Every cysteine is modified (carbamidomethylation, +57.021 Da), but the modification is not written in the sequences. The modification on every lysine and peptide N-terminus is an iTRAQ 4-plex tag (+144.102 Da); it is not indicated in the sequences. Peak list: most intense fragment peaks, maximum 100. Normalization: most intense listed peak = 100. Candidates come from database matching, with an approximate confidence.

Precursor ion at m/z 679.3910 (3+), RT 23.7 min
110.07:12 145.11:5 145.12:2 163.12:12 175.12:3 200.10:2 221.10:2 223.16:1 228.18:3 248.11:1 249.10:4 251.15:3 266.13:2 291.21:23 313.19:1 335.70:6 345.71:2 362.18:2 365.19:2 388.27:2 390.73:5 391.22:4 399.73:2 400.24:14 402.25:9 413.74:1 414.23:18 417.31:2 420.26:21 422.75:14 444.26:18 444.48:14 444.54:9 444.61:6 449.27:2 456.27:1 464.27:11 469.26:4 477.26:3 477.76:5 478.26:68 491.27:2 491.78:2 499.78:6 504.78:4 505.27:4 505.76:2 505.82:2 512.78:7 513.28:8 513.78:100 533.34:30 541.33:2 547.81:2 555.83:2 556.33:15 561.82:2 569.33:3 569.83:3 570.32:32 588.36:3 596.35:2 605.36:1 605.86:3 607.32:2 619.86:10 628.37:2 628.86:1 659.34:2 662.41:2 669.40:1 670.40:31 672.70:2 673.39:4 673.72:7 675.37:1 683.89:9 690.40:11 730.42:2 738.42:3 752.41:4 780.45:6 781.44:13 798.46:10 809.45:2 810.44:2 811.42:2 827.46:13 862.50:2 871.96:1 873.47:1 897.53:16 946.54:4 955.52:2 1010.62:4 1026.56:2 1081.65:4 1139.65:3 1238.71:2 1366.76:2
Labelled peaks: y1 +K at 291.21; y2 +E at 420.26; y3 +L at 533.34; y4 +H at 670.40; y4^2+ at 335.70; y5 +Q at 798.46; y5^2+ at 399.73; y6 +V at 897.53; y6^2+ at 449.27; y7 +I at 1010.62; y8 +A at 1081.65; y8^2+ at 541.33; y9^2+ +Q at 605.36; y13^2+ at 810.44; b1 +K at 417.31; b4 +GSE at 690.40; b4^2+ at 345.71; b5 +H at 827.46; b5^2+ at 414.23; b6 +Q at 955.52; b6^2+ at 478.26; b7 +A at 1026.56; b7^2+ at 513.78; b8 +I at 1139.65; b8^2+ at 570.32; b9 +V at 1238.71; b9^2+ at 619.86; b10 +Q at 1366.76; b10^2+ at 683.89; b11^2+ +H at 752.41; b13^2+ +LE at 873.47; y2-H2O at 402.25; y5-H2O at 780.45; y5-NH3 at 781.44; y5-H2O^2+ at 390.73; y5-NH3^2+ at 391.22; y9-H2O^2+ at 596.35; b5-H2O at 809.45; b6-H2O^2+ at 469.26; b7-H2O^2+ at 504.78; b7-NH3^2+ at 505.27; b8-NH3^2+ at 561.82; b10-NH3^2+ at 675.37; a4 at 662.41; precursor-H2O^3+ at 673.39; precursor-NH3^3+ at 673.72; int QA at 200.10; int HL-CO at 223.16; int HL at 251.15; int HQ at 266.13; int QAI at 313.19; int VQH at 365.19; immonium H at 110.07
Matches:
#1 KGSEHQAIVQHLEK 99%
Theoretical neutral mass: 2035.1540 Da | Precursor mass error: -1.4 ppm | Explained intensity: 71% | Cleavages seen: 11 of 13 | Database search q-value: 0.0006 | Protein match: Protein RRP5 homolog (PDCD11, Q14690) | Protein positions: 924-937 | Species: Homo sapiens | Precursor neutral mass: 2035.151 Da

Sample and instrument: Biological source: Homo sapiens. Conditions of this sample: strain: HCT116; material: cells; health: colorectal cancer; itraq mix: metastatic clone (116, 117) vs non-metastatic parent clone (114, 115). Cleavage enzyme: trypsin. The measurements were made on LTQ Orbitrap Velos.